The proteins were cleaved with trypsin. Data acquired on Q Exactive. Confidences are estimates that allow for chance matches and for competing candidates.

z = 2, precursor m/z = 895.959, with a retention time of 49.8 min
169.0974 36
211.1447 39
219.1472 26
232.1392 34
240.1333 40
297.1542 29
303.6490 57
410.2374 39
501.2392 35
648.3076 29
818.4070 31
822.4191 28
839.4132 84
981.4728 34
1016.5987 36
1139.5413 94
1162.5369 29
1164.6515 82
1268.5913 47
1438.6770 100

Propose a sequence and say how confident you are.
IPAAGLEGTYGLFGPDGR
Conf.: almost certain

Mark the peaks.
232.1392  y2
501.2392  y5
648.3076  y6
818.4070  y8
981.4728  y9
1139.5413  y11
1268.5913  y12
1438.6770  y14
839.4132  y17++
211.1447  b2
410.2374  b5
169.0974  internal PA
240.1333  internal PAA
297.1542  internal PAAG